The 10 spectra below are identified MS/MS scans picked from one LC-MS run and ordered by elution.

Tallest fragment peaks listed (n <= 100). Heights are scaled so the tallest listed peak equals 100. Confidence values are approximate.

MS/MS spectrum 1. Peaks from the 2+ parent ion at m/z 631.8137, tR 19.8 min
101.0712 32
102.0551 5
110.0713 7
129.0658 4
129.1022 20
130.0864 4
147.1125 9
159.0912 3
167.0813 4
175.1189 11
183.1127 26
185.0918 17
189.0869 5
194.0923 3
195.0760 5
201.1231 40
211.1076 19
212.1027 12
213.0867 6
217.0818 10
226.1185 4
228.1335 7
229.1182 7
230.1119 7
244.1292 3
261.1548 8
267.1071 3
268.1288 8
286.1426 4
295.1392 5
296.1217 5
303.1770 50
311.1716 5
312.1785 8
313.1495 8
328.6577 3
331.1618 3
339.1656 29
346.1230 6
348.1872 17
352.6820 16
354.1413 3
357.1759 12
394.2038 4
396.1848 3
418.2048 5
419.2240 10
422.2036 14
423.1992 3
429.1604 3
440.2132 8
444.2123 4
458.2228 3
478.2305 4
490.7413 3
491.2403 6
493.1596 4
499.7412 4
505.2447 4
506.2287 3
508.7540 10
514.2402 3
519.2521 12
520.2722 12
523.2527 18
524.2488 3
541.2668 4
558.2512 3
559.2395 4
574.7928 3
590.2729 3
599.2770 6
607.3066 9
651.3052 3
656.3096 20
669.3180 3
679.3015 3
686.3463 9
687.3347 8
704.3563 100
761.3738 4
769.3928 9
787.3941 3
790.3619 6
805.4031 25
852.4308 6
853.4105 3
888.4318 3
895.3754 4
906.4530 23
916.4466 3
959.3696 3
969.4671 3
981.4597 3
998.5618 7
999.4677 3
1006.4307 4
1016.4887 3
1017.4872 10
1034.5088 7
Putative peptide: EVQTTPSTASNK
Reliability: 99%
Other candidates: n/a
Formula: C51H87N15O22; Bonds covered: 10 of 11; Observed mass: 1261.613 Da
What each peak is:
y1: 147.1125
y2: 261.1548
y3: 348.1872
y4: 419.2240
y5: 520.2722
y6: 607.3066
y7: 704.3563
y7^2: 352.6820
y8: 805.4031
y9: 906.4530
y10: 1034.5088
b2: 229.1182
b3: 357.1759
b4: 458.2228
y1-18: 129.1022
y1-17: 130.0864
y2-17: 244.1292
y3-17: 331.1618
y6-17: 590.2729
y7-18: 686.3463
y7-17: 687.3347
y8-18: 787.3941
y8-18^2: 394.2038
y10-17: 1017.4872
y10-18^2: 508.7540
b2-18: 211.1076
b3-18: 339.1656
b4-18: 440.2132
a1: 102.0551
a2: 201.1231
int PS-18: 167.0813
int PS: 185.0918
int ST: 189.0869
int QT-18: 212.1027
int VQ: 228.1335
int QT: 230.1119
int PSTASN: 558.2512
Q immonium: 101.0712
Probably mixed in: TDEM[Oxidation]LHTDQR (2+, m/z 631.28): y1 175.1189, b2 217.0818, y2 303.1770, b3 346.1230, y3 418.2048, b4 493.1596, y4 519.2521, y5 656.3096, y6 769.3928, b8 959.3696

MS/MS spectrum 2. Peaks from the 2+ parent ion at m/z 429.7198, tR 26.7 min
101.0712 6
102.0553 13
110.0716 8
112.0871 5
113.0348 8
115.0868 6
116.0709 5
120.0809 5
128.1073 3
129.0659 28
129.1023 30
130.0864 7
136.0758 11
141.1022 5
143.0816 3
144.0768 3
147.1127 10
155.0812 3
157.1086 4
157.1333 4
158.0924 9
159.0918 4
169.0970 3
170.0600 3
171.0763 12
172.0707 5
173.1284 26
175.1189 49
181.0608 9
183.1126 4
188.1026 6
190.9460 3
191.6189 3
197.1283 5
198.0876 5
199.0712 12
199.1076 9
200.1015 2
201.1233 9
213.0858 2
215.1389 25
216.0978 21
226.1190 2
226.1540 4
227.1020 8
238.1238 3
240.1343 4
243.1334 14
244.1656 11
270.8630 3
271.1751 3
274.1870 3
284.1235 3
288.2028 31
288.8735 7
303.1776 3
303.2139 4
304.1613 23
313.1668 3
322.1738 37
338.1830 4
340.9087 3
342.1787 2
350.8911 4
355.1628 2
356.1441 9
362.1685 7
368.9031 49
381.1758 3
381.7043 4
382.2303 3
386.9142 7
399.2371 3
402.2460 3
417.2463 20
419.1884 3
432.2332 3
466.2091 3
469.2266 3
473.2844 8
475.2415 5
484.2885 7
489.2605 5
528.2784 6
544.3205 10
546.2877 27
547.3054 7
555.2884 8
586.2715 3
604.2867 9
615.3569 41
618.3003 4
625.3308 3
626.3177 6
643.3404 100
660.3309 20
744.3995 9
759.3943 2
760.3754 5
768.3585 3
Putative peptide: TNPEELR
Reliability: 99%
Other candidates: n/a
Formula: C35H59N11O14; Bonds covered: 5 of 6; Observed mass: 857.425 Da
What each peak is:
y1: 175.1189
y2: 288.2028
y3: 417.2463
y4: 546.2877
y5: 643.3404
y5^2: 322.1738
b2: 216.0978
y1-18: 157.1086
y1-17: 158.0924
y2-17: 271.1751
y3-18: 399.2371
y4-18: 528.2784
y5-18: 625.3308
y5-17: 626.3177
y5-18^2: 313.1668
b2-18: 198.0876
b2-17: 199.0712
a2: 188.1026
int PEE: 356.1441
int PEEL: 469.2266
E immonium: 102.0553
R-17 immonium: 112.0871
Probably mixed in: LEAAAQVR (2+, m/z 429.25): b2 243.1334, y2 274.1870, y3 402.2460, y4 473.2844, y5 544.3205, y6 615.3569, y7 744.3995

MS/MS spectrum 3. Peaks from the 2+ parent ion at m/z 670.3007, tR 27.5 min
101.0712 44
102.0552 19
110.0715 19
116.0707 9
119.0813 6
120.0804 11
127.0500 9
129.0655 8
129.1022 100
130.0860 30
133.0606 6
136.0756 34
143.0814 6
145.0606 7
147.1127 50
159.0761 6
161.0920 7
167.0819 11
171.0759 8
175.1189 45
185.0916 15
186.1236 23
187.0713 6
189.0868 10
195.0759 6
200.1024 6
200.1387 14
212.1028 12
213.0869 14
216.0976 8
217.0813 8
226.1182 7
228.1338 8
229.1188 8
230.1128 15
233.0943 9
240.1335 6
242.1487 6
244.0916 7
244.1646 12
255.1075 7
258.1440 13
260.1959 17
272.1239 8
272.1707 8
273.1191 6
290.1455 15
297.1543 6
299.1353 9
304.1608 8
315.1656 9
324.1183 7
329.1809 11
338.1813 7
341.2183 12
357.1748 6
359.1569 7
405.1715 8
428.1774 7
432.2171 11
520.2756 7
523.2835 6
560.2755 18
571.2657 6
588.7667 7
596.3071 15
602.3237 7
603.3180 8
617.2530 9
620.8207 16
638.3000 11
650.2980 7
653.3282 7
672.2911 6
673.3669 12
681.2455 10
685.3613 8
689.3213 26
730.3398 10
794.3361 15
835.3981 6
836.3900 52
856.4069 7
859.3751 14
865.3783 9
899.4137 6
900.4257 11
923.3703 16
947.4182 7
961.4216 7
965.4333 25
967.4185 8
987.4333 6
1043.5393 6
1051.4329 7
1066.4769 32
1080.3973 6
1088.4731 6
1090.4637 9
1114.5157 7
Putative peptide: GSQTEFEQQER selected as M+1
Reliability: 90%
Other candidates: n/a
Formula: C54H83N17O23; Bonds covered: 9 of 10; Observed mass: 1338.587 Da (M+1 peak)
What each peak is:
y1: 175.1189
y2: 304.1608
y3: 432.2171
y4: 560.2755
y5: 689.3213
y6: 836.3900
y7: 965.4333
y8: 1066.4769
b2: 145.0606
b3: 273.1191
y5-17: 672.2911
y7-18: 947.4182
y9-18^2: 588.7667
b2-18: 127.0500
b3-18: 255.1075
int QTE: 359.1569
Q immonium: 101.0712
E immonium: 102.0552
F immonium: 120.0804

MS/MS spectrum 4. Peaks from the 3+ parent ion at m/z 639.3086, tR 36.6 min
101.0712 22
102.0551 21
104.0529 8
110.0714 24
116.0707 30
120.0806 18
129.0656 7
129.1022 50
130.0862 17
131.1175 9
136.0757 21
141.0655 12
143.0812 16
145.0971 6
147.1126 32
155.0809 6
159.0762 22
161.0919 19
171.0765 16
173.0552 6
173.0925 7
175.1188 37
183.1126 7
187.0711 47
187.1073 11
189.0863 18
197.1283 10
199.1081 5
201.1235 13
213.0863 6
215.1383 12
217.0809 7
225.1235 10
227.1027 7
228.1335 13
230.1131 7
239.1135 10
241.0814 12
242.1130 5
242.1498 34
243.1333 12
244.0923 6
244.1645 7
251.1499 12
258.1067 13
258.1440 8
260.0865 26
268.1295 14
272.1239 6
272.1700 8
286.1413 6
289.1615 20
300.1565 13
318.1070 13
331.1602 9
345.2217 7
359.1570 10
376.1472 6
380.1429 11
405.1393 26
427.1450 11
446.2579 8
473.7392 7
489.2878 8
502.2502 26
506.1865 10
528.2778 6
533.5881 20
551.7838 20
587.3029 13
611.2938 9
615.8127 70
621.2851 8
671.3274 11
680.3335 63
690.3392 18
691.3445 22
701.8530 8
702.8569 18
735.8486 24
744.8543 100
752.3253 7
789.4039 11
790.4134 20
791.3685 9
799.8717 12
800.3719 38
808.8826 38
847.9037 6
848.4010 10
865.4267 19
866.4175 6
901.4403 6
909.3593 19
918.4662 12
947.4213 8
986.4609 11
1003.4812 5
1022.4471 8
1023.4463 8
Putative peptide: GELQEEGAVGGAAEETGRR
Reliability: 99%
Other candidates: n/a
Formula: C76H126N26O32; Bonds covered: 11 of 18; Observed mass: 1914.904 Da
What each peak is:
y1: 175.1188
y4: 489.2878
y9^2: 473.7392
y10: 1003.4812
y10^2: 502.2502
y11^2: 551.7838
y12^2: 587.3029
y13^2: 615.8127
y14^2: 680.3335
y15^2: 744.8543
y16^2: 808.8826
y17^2: 865.4267
b2: 187.0711
b3: 300.1565
y10-17: 986.4609
y14-18^2: 671.3274
y15-18^2: 735.8486
y16-18^2: 799.8717
y16-17^2: 800.3719
a2: 159.0762
int GAV: 228.1335
int EGA: 258.1067
int AAE: 272.1239
Q immonium: 101.0712
E immonium: 102.0551

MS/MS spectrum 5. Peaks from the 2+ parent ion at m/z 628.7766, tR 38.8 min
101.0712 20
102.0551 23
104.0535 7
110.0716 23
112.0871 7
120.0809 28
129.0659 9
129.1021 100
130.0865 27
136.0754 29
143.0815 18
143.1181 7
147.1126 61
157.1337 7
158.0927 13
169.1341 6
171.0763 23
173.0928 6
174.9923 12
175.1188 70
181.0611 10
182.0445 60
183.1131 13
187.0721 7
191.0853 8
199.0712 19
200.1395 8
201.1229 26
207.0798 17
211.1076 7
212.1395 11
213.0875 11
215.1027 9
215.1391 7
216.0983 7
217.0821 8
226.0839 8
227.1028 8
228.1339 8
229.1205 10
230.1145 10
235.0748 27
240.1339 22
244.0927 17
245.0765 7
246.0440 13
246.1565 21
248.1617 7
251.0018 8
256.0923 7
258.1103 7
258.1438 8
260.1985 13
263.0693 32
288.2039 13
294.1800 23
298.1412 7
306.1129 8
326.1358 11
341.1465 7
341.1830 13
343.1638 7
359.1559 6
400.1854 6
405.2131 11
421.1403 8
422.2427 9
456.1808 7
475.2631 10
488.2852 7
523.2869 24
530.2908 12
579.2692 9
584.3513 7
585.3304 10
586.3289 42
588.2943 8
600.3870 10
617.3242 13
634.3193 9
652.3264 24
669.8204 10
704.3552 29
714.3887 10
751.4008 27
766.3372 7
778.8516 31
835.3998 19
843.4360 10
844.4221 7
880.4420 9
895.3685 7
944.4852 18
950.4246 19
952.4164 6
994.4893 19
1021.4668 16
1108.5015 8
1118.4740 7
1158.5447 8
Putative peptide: DM[Oxidation]NEVETQFK
Reliability: 99%
Other candidates: n/a
Formula: C52H81N13O21S; Bonds covered: 8 of 9; Observed mass: 1255.539 Da
What each peak is:
y1: 147.1126
y2: 294.1800
y3: 422.2427
y4: 523.2869
y5: 652.3264
y6: 751.4008
y7: 880.4420
y8: 994.4893
b2: 263.0693
y1-18: 129.1021
y1-17: 130.0865
y3-17: 405.2131
y5-18: 634.3193
b2-64: 199.0712
a2: 235.0748
int ETQ-18: 341.1465
int NEV: 343.1638
int ETQ: 359.1559
Q immonium: 101.0712
E immonium: 102.0551
M immonium: 104.0535
F immonium: 120.0809
Probably mixed in: VDVTEQPGLSGR (2+, m/z 629.33): y1 175.1188, b2 215.1027, y6 586.3289, y7 714.3887, y8 843.4360, y9 944.4852

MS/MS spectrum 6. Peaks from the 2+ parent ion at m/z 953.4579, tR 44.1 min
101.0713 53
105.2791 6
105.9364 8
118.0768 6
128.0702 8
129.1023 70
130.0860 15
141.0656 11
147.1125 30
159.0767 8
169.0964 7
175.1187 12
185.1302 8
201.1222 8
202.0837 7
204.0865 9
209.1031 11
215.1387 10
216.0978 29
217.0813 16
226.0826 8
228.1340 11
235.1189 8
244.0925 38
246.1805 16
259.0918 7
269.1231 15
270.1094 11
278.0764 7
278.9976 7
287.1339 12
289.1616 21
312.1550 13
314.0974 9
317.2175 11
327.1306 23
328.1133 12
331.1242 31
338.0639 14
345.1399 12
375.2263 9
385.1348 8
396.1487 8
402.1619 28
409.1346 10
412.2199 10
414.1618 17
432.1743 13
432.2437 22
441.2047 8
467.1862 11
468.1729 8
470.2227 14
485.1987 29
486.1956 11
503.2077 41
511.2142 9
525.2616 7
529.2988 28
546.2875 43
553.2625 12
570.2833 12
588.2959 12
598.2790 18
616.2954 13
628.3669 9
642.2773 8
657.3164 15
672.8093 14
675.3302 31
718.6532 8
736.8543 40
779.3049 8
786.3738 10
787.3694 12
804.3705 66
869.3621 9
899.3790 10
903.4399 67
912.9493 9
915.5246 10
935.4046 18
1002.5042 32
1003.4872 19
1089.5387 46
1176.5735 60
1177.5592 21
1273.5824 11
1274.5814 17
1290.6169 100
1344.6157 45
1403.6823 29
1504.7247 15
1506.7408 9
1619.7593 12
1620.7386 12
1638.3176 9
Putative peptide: ASQDTINSSVVEENGEVK
Reliability: 99%
Other candidates: n/a
Formula: C77H128N22O34; Bonds covered: 16 of 17; Observed mass: 1904.901 Da
What each peak is:
y1: 147.1125
y2: 246.1805
y3: 375.2263
y4: 432.2437
y5: 546.2875
y6: 675.3302
y7: 804.3705
y8: 903.4399
y9: 1002.5042
y10: 1089.5387
y11: 1176.5735
y12: 1290.6169
y15: 1619.7593
b2: 159.0767
b3: 287.1339
b4: 402.1619
b5: 503.2077
b6: 616.2954
y1-18: 129.1023
y1-17: 130.0860
y6-18: 657.3164
y12-17: 1273.5824
b2-18: 141.0656
b3-18: 269.1231
b3-17: 270.1094
b4-17: 385.1348
b5-18: 485.1987
b6-18: 598.2790
a6: 588.2959
int NS: 202.0837
int TI: 215.1387
int SQ: 216.0978
int DT: 217.0813
int IN: 228.1340
int QD: 244.0925
int EE: 259.0918
int QDT-18: 327.1306
int SQD: 331.1242
int QDT: 345.1399
int SQDT: 432.1743
Q immonium: 101.0713
y12-17 M+1: 1274.5814

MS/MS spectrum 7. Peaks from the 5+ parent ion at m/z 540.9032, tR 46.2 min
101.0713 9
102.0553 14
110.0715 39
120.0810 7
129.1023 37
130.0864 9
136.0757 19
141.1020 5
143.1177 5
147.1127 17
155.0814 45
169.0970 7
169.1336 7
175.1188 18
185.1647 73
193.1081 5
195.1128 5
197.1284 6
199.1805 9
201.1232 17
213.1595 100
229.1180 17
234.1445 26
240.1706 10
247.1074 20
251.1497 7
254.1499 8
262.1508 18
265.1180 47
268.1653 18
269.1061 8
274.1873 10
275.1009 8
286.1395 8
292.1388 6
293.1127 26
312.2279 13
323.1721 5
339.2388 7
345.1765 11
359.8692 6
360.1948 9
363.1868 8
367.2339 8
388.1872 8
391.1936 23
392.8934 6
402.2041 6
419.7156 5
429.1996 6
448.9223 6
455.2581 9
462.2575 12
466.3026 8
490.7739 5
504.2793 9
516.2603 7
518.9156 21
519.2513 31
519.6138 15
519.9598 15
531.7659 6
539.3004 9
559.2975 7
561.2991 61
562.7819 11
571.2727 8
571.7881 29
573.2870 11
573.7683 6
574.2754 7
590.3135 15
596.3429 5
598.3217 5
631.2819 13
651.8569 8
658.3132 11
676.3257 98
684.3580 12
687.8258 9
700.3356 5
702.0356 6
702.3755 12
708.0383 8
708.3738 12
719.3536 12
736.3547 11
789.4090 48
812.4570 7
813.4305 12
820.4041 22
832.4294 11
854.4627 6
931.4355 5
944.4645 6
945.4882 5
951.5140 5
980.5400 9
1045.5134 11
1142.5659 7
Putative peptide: VLVPGIPGHHAAIKPAPPQTEQVESK
Reliability: 99%
Other candidates: n/a
Formula: C122H198N34O35; Bonds covered: 13 of 25; Observed mass: 2699.480 Da
What each peak is:
y1: 147.1127
y2: 234.1445
y3: 363.1868
y4: 462.2575
y5: 590.3135
y6: 719.3536
y7: 820.4041
y9: 1045.5134
y10: 1142.5659
y10^2: 571.7881
y20^3: 708.0383
b2: 213.1595
b3: 312.2279
b5: 466.3026
y1-18: 129.1023
y1-17: 130.0864
y3-18: 345.1765
y5-17: 573.2870
y8-17: 931.4355
y10-18^2: 562.7819
a2: 185.1647
int VPG: 254.1499
int PGI: 268.1653
int PGH: 292.1388
int PPQ: 323.1721
int IKP: 339.2388
int LVPG: 367.2339
int PGHH: 429.1996
int PGIPGH: 559.2975
int PGHHAA: 571.2727
Q immonium: 101.0713
E immonium: 102.0553
H immonium: 110.0715
y20^3 M+1: 708.3738

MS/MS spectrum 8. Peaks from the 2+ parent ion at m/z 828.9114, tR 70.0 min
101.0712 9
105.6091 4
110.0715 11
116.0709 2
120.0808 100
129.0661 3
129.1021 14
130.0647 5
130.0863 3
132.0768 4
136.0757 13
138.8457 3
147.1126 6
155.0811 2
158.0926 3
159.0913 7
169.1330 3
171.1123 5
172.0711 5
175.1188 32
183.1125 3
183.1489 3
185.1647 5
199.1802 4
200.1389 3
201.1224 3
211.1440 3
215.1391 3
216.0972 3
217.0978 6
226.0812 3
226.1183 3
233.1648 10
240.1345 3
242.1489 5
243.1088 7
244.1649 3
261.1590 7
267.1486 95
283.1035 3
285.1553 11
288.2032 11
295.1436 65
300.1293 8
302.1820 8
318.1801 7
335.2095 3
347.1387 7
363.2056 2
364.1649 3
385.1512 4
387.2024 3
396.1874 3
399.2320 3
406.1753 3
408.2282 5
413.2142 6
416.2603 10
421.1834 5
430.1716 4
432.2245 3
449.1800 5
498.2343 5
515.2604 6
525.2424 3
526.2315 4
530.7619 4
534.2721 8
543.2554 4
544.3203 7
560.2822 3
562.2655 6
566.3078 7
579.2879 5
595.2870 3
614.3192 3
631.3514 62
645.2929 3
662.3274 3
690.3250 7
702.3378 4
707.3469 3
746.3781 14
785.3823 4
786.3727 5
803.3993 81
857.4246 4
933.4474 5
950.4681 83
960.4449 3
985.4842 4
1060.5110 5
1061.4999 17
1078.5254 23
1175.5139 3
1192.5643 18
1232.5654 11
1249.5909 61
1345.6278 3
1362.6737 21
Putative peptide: FFLGNQFGDSQQLR
Reliability: 99%
Other candidates: n/a
Formula: C75H109N21O22; Bonds covered: 12 of 13; Observed mass: 1655.808 Da
What each peak is:
y1: 175.1188
y2: 288.2032
y3: 416.2603
y4: 544.3203
y5: 631.3514
y6: 746.3781
y7: 803.3993
y8: 950.4681
y9: 1078.5254
y10: 1192.5643
y11: 1249.5909
y12: 1362.6737
b2: 295.1436
b3: 408.2282
b5: 579.2879
b6: 707.3469
y1-17: 158.0926
y3-17: 399.2320
y5-17: 614.3192
y7-18: 785.3823
y7-17: 786.3727
y8-17: 933.4474
y9-18: 1060.5110
y9-17: 1061.4999
y9-18^2: 530.7619
y11-17: 1232.5654
b5-17: 562.2655
b6-17: 690.3250
a2: 267.1486
int LG: 171.1123
int GN: 172.0711
int SQ: 216.0972
int FL-28: 233.1648
int QL: 242.1489
int NQ: 243.1088
int FL: 261.1590
int LGN: 285.1553
int GNQ: 300.1293
int FLG: 318.1801
int LGNQ: 413.2142
int FLGN: 432.2245
Q immonium: 101.0712
F immonium: 120.0808

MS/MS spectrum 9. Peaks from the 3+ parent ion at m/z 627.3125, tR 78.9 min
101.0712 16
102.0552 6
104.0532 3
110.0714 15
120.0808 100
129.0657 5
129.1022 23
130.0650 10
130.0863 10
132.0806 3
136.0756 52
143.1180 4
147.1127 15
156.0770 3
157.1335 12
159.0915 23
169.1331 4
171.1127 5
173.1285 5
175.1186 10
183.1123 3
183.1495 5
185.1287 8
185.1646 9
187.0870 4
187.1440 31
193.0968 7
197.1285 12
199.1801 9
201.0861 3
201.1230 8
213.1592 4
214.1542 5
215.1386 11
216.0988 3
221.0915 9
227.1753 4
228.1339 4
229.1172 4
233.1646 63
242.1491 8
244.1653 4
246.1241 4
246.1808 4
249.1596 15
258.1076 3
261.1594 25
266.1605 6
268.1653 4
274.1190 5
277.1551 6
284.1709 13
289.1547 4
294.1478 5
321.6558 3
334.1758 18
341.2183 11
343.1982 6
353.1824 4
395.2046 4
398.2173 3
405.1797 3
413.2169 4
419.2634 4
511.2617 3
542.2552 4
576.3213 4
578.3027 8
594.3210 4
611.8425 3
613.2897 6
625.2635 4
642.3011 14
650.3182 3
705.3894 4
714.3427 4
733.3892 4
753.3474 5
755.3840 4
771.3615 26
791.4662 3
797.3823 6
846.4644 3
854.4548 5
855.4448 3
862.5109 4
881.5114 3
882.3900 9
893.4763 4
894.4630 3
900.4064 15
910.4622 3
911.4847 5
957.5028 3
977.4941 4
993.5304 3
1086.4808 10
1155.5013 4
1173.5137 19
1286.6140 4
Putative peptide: FLLGYLSWEGTAEEHK
Reliability: 99%
Other candidates: n/a
Formula: C88H126N20O26; Bonds covered: 12 of 15; Observed mass: 1878.916 Da
What each peak is:
y1: 147.1127
y2: 284.1709
y3: 413.2169
y4: 542.2552
y5: 613.2897
y6: 714.3427
y7: 771.3615
y8: 900.4064
y9: 1086.4808
y10: 1173.5137
b2: 261.1594
b5: 594.3210
y1-18: 129.1022
y1-17: 130.0863
y2-18: 266.1605
y3-18: 395.2046
y7-18: 753.3474
y8-18: 882.3900
y10-18: 1155.5013
b5-18: 576.3213
a2: 233.1646
int LG-28: 143.1180
int LG: 171.1127
int LS-28: 173.1285
int LS-18: 183.1123
int GY-28: 193.0968
int LL-28: 199.1801
int AE: 201.0861
int LS: 201.1230
int GY: 221.0915
int LL: 227.1753
int SW-28: 246.1241
int YL-28: 249.1596
int SW: 274.1190
int YL: 277.1551
int LGY: 334.1758
E immonium: 102.0552
H immonium: 110.0714
F immonium: 120.0808
Y immonium: 136.0756
W immonium: 159.0915

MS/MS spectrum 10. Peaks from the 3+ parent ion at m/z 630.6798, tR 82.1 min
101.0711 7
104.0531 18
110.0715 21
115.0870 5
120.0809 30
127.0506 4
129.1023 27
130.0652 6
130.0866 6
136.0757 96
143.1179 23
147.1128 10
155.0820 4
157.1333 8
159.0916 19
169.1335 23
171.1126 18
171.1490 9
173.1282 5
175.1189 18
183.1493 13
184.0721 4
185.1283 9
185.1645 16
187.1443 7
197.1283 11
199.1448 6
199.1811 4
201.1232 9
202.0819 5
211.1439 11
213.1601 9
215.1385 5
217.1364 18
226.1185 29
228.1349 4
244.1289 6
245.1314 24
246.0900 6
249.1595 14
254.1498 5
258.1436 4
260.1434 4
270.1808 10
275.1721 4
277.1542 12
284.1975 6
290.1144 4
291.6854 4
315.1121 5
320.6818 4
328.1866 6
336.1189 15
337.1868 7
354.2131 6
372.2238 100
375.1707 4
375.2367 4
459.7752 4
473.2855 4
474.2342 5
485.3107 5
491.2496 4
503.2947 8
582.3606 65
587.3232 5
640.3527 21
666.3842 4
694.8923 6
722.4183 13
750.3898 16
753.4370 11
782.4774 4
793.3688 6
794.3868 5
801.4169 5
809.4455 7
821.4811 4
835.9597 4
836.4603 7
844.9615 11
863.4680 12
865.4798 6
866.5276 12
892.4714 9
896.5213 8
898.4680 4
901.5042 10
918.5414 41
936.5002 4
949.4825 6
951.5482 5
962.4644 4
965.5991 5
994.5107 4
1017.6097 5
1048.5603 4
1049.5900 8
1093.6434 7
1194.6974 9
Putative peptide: MKDVLYLMNSIPLPQK
Reliability: 99%
Other candidates: n/a
Formula: C86H144N20O23S2; Bonds covered: 13 of 15; Observed mass: 1889.018 Da
What each peak is:
y1: 147.1128
y2: 275.1721
y3: 372.2238
y4: 485.3107
y5: 582.3606
y5^2: 291.6854
y7: 782.4774
y8: 896.5213
b2: 260.1434
b3: 375.1707
b4: 474.2342
b5: 587.3232
b6: 750.3898
b7: 863.4680
b8: 994.5107
y1-18: 129.1023
y1-17: 130.0866
y2-17: 258.1436
y3-18: 354.2131
int DVL: 328.1866
int DVLY: 491.2496
Q immonium: 101.0711
M immonium: 104.0531
Y immonium: 136.0757

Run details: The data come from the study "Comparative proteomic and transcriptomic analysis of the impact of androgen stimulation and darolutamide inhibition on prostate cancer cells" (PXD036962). The sample comes from Homo sapiens. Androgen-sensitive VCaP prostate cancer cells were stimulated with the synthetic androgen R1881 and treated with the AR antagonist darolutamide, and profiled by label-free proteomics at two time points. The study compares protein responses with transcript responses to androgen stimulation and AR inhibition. Digestion: trypsin. The peptide ions were fragmented by HCD; the mass spectrometer was Q Exactive Plus.